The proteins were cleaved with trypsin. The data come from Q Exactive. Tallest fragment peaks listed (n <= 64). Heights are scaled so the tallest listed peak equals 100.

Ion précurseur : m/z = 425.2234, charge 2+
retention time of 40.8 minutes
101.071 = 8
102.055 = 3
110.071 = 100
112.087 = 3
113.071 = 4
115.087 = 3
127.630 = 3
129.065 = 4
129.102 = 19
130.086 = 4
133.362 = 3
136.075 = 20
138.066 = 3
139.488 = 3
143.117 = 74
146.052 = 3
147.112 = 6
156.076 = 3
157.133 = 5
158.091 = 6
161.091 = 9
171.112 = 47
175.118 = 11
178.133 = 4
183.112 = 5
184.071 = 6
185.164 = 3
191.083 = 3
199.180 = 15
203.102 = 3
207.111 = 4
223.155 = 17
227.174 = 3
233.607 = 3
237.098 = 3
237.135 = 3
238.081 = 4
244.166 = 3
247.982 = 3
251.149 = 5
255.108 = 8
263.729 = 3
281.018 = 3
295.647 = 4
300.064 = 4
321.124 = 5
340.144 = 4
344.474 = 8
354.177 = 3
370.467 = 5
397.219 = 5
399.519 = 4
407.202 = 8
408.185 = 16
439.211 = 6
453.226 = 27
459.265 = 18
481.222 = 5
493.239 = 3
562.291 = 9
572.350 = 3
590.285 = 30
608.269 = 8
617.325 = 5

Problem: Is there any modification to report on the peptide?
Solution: No, nothing to report.

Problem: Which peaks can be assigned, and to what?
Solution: {"161.091": "y2", "397.219": "y4", "251.149": "b2", "453.226": "b4", "590.285": "b5", "295.647": "b5^2", "223.155": "a2", "562.291": "a5", "340.144": "int. AMH", "439.211": "int. AMHV", "110.071": "immonium H"}

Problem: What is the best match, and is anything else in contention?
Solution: HIAMHVAA (0.85)

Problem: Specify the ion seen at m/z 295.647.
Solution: m/z 295.647 is labelled b5^2, which refers to the first 5 residues (HIAMH), charge 2+.

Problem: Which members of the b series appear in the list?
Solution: b2, b4 and b5.